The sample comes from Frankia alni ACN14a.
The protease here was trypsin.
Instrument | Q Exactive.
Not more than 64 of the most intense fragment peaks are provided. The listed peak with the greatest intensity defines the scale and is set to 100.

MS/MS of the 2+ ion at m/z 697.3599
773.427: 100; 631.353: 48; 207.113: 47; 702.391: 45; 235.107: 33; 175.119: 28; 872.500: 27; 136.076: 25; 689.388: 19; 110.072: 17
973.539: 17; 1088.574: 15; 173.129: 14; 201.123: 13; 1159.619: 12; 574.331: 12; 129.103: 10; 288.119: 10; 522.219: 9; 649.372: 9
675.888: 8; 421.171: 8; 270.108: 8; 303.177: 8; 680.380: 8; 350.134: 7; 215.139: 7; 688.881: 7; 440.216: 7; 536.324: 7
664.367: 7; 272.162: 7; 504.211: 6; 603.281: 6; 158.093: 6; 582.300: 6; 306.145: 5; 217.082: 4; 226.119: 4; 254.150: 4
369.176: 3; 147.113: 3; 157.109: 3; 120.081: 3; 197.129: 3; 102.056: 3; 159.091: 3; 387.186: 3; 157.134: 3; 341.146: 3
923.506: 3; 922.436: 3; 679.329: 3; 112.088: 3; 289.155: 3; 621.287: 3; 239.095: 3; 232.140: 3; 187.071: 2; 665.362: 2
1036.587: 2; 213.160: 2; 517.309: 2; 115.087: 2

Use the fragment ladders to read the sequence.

Precursor neutral mass is 1392.705 Da (m/z 697.3599, charge state 2+).

y ions: C-terminus first, starting mass water plus a proton (19.018):
y1 175.119: +156.101 = R
y2 232.140: +57.021 = G
y3 303.177: +71.037 = A
y5 517.309: +214.132 = maybe L/I + T; order not shown
y6 574.331: +57.022 = G
y7 631.353: +57.022 = G
y8 702.391: +71.038 = A
y9 773.427: +71.036 = A
y10 872.500: +99.073 = V
y11 973.539: +101.039 = T
y12 1088.574: +115.035 = D
y13 1159.619: +71.045 = A
How far from the last y ion to MH+? 234.09 = maybe A + Y, or F + S, or H + P; order not shown

The b ladder begins at 1.007 (a proton) and is read from the N-terminus:
b2 235.107: +234.100 = maybe A + Y, or F + S, or H + P; order not shown
b3 306.145: +71.038 = A
b4 421.171: +115.026 = D
b5 522.219: +101.048 = T
b6 621.287: +99.068 = V

These singly charged ions give only part of the sequence: <gap 234.100>ADTVAAGG<gap 214.132>AGR.

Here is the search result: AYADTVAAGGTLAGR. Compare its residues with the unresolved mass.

234.100: AY, 234.100 by calculation
214.132: TL, 214.132 by calculation
The peptide's calculated mass is 1392.700 Da.

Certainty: very high, 99%
Peak labels: 773.43 -> y9+, 631.35 -> y7+, 207.11 -> a2+, 702.39 -> y8+, 235.11 -> b2+, 175.12 -> y1+, 872.50 -> y10+, 136.08 -> Imm-Y, 973.54 -> y11+, 1088.57 -> y12+, 173.13 -> int TV-CO, 201.12 -> int TV, 1159.62 -> y13+, 574.33 -> y6+, 288.12 -> int ADT, 522.22 -> b5+, 421.17 -> b4+, 270.11 -> int ADT-H2O, 303.18 -> y3+, 350.13 -> int YAD, 215.14 -> int TL, 272.16 -> int TVA, 504.21 -> b5-H2O+, 603.28 -> b6-H2O+, 158.09 -> y1-NH3+, 306.15 -> b3+, 217.08 -> int DT, 254.15 -> int TVA-H2O, 157.11 -> y1-H2O+, 197.13 -> int TL-H2O, 387.19 -> int ADTV, 112.09 -> Imm-R-NH3, 621.29 -> b6+, 232.14 -> y2+, 187.07 -> int AD, 517.31 -> y5+